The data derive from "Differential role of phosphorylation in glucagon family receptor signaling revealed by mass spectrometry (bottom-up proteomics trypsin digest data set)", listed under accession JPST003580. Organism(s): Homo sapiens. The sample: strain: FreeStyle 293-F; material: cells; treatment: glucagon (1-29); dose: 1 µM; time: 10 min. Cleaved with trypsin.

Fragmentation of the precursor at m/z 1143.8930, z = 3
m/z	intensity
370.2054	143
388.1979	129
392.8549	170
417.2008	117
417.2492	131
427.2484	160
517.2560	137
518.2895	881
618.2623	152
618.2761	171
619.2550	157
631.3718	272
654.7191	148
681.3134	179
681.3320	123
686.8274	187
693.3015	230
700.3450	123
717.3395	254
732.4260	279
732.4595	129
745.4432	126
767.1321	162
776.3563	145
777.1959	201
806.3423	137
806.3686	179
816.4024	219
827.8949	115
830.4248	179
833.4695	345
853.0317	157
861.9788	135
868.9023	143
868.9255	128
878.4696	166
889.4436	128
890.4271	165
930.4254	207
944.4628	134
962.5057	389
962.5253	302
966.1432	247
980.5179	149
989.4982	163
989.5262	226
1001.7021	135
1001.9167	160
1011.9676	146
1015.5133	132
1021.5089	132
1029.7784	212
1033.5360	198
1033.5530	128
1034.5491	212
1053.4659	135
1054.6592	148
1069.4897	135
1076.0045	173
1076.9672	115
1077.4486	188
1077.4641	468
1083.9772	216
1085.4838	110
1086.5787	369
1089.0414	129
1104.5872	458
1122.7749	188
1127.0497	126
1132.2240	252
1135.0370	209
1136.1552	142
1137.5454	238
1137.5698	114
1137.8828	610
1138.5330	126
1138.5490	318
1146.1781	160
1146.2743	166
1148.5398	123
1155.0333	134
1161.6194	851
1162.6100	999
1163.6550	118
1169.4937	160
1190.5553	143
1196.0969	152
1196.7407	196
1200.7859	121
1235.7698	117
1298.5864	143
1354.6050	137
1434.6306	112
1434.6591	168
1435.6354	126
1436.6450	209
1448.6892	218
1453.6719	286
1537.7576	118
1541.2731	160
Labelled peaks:
| m/z | ion |
|---|---|
| 518.2895 | y4 |
| 1161.6194 | y11 |
| 1137.8828 | precursor-NH3+++ |
| 1104.5872 | y10 |
| 962.5057 | y8 |
| 1086.5787 | y10-H2O |
| 833.4695 | y7 |
| 732.4260 | y6 |
| 631.3718 | y5 |
| 693.3015 | b5 |
| 1034.5491 | y9 13C |
| 1436.6450 | b12-NH3 13C |
| 806.3686 | b6 |
| 1434.6591 | b12-H2O |
| 370.2054 | int. QQI |
| 417.2492 | y3 |
| 1033.5530 | y9 |
| 1435.6354 | b12-NH3 |
| 1137.5698 | precursor-H2O+++ |
Candidate: YWSQQIEESTTVVTTQSAEVGAAETTLTELR with an M+1 precursor 60%; or YWSQQIEESTTVVTTQ[+0.9840]SAEVGAAETTLTELR 25%; or something else 15%
Deamidation and a 13C precursor both add about 1 Da.